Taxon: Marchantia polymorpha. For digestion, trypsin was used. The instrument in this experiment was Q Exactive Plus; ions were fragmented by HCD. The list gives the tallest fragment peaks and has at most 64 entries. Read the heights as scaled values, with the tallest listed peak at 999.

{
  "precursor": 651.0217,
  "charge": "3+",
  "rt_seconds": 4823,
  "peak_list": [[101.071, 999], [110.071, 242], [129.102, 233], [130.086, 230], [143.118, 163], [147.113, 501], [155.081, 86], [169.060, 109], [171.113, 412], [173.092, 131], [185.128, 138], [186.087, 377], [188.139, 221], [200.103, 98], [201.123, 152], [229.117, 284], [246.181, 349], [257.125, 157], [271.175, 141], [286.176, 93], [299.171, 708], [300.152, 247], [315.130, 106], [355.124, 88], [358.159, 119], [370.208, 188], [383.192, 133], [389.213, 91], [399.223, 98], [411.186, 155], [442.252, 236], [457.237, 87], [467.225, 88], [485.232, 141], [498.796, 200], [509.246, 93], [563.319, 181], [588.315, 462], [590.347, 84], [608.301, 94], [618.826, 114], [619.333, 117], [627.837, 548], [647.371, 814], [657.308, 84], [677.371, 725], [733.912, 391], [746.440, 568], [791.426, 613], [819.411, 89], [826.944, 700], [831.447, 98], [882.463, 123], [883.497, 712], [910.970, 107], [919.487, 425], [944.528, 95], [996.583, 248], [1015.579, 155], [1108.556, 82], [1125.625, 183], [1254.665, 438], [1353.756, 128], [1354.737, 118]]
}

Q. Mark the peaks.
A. y(1) +K (147.113) | y(2) +V (246.181) | y(6) (590.347) | y(7) +G (647.371) | y(8) +V (746.440) | y(9) +H (883.497) | y(9)++ (442.252) | y(10) +I (996.583) | y(10)++ (498.796) | y(11) +E (1125.625) | y(11)++ (563.319) | y(12) +E (1254.665) | y(12)++ (627.837) | y(13)++ +V (677.371) | y(14)++ +L (733.912) | y(15)++ +D (791.426) | y(16)++ +A (826.944) | y(18)++ +GQ (919.487) | b(2) +LG (171.113) | b(3) +Q (299.171) | b(4) +A (370.208) | b(5) +D (485.232) | y(1)-H2O (129.102) | y(1)-NH3 (130.086) | y(12)-H2O++ (618.826) | y(17)-NH3++ (882.463) | y(18)-NH3++ (910.970) | b(5)-H2O (467.225) | a(2) (143.118) | a(3) (271.175) | a(5) (457.237) | internal GQ (186.087) | internal QA (200.103) | internal SI (201.123) | internal DL (229.117) | internal GQA (257.125) | internal QAD (315.130) | internal VEE (358.159) | internal ADLV (399.223) | immonium Q (101.071) | immonium H (110.071) | y(12)-H2O++ iso1 (619.333)

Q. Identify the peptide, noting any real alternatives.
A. LGQADLVEEIHVGSGSIVK
How sure: 99%